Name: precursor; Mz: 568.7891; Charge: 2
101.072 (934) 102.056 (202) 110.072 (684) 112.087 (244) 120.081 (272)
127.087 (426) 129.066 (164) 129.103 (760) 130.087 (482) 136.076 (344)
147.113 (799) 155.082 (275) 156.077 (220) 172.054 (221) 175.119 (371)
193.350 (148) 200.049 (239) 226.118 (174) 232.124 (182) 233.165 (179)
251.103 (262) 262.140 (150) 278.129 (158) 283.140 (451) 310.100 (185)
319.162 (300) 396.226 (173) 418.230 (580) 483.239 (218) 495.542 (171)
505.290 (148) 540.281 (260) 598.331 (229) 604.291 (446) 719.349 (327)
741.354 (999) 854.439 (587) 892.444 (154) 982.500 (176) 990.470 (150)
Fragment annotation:
| m/z | ion |
|---|---|
| 147.113 | y(1) |
| 262.140 | y(2) |
| 319.162 | y(3) |
| 418.230 | y(4) |
| 604.291 | y(6) |
| 741.354 | y(7) |
| 854.439 | y(8) |
| 982.500 | y(9) |
| 540.281 | y(10) 2+ |
| 155.082 | b(2) |
| 283.140 | b(3) |
| 396.226 | b(4) |
| 719.349 | b(7) |
| 990.470 | b(10) |
| 129.103 | y(1)-H2O |
| 130.087 | y(1)-NH3 |
| 483.239 | y(9)-NH3 2+ |
| 127.087 | a(2) |
| 226.118 | int(PQ) |
| 101.072 | imm Q |
| 110.072 | imm H |
Potential peptides:
1) GPQLHADVGDK (99%)
Modifications: none
Elemental formula: C48H77N15O17
Calculated monoisotopic mass: 1135.5622 Da
Mass error: +1.3 ppm
Source protein: Ceruloplasmin (CP, P00450)
Residues: 809-819
Organism: Homo sapiens
Precursor neutral mass: 1135.564 Da

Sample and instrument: Source organism: Homo sapiens. Sample conditions: material: blood plasma. Fragmentation: HCD.